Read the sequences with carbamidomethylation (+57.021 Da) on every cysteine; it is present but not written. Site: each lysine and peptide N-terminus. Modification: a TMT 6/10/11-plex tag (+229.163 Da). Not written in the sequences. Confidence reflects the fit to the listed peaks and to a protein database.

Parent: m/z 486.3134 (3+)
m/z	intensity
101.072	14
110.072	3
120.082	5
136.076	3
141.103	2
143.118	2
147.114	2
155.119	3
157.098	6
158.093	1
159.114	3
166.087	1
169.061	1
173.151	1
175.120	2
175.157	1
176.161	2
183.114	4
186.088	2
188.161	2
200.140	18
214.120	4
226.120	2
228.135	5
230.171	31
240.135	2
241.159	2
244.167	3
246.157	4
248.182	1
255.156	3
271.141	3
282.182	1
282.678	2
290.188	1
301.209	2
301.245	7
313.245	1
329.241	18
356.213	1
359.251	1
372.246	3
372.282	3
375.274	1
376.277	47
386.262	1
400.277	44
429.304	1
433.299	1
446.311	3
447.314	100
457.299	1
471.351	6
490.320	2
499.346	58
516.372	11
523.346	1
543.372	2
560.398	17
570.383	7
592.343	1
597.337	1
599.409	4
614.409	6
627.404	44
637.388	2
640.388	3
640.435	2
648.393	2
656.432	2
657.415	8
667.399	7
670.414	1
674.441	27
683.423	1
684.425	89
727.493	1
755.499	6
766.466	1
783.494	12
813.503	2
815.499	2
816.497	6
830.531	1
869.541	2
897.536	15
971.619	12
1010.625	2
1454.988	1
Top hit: VAVQGVNIAK
Conf.: high, 99%
Mass error: +0.3 ppm
Matched intensity: 82%
Bonds covered: 9 of 9
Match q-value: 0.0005
From protein: Large ribosomal subunit protein uL24 (rplX, Q0K630)
Protein's organism: Cupriavidus necator
Observed mass: 1455.918 Da
Order not fixed by the main ion series: none
Fragment assignments: 376.277 y1, 447.314 y2, 560.398 y3, 674.441 y4, 830.531 y6, 329.241 b1, 400.277 b2, 499.346 b3, 627.404 b4, 684.425 b5, 783.494 b6, 897.536 b7, 1010.625 b8, 359.251 y1-NH3, 429.304 y2-H2O, 543.372 y3-NH3, 656.432 y4-H2O, 657.415 y4-NH3, 813.503 y6-NH3, 667.399 b5-NH3, 766.466 b6-NH3, 301.245 a1, 372.282 a2, 471.351 a3, 599.409 a4, 755.499 a6, 869.541 a7, 157.098 internal GV, 158.093 internal QG-CO, 186.088 internal QG, 200.140 internal VQ-CO, 214.120 internal VN, 228.135 internal VQ, 271.141 internal GVN, 101.072 Imm-Q, 230.171 whole tag

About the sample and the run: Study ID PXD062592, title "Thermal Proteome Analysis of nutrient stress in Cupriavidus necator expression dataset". The analysed material came from Cupriavidus necator H16. The proteins had been digested by trypsin. Acquisition was done on Q Exactive. Where isotope peaks gave a fragment's charge, it was converted to its singly charged m/z.